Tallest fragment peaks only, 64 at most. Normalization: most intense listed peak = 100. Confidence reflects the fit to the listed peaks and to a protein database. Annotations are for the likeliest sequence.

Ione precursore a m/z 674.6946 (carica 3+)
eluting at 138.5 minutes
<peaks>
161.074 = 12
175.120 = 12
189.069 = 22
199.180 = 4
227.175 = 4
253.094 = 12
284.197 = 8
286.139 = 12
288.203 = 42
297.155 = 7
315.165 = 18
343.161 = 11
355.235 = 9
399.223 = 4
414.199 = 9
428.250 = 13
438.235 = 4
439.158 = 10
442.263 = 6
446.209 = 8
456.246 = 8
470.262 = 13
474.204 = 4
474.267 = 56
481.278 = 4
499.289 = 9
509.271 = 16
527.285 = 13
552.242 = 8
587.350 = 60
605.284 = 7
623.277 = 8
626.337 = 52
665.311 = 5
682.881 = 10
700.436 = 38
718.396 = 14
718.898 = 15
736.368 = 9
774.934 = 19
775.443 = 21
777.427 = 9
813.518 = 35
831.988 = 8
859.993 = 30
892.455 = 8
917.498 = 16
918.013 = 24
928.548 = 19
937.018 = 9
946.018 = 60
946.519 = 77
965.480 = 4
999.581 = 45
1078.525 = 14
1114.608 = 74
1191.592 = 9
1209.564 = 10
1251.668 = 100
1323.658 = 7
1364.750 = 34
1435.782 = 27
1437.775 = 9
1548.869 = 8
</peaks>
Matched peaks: 175.120: y1 | 288.203: y2 | 474.267: y4 | 587.350: y5 | 700.436: y6 | 813.518: y7 | 928.548: y8 | 999.581: y9 | 1114.608: y10 | 1251.668: y11 | 626.337: y11²⁺ | 1364.750: y12 | 682.881: y12²⁺ | 1435.782: y13 | 718.396: y13²⁺ | 1548.869: y14 | 774.934: y14²⁺ | 859.993: y16²⁺ | 917.498: y17²⁺ | 946.018: y18²⁺ | 189.069: b2 | 474.204: b5 | 1209.564: b12 | 605.284: b12²⁺ | 937.018: y18-H2O²⁺ | 161.074: a2 | 446.209: a5 | 199.180: internal LL-CO | 227.175: internal LL | 253.094: internal HD | 284.197: internal GLL | 286.139: internal N(+0.98)GL | 343.161: internal GN(+0.98)GL | 355.235: internal GLLA | 399.223: internal N(+0.98)GLL | 439.158: internal HDAD | 718.898: y13²⁺ 13C | 946.519: y18²⁺ 13C
Possible identities:
- MGN(+0.98)GLLAIHDADILLGELR: very strong, 99%
Molecular formula: C88H148N24O28S
Calculated mass: 2021.0616 Da
Explained intensity: 79%
Bonds covered: 16 of 18
Protein match: Xaa-Pro aminopeptidase (B9G79_17310, A0A1Z3NCK7)
Taxon: Bdellovibrio bacteriovorus
Residues whose order the peaks leave open: G4-L5, G16-E17

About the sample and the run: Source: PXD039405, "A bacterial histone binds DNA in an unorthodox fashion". The sample: organism: Bdellovibrio bacteriovorus; material: cells; extract: whole cell extract; method: Q Exactive, HCD, 120 min gradient. For digestion, trypsin was used. How were the ions fragmented? By HCD.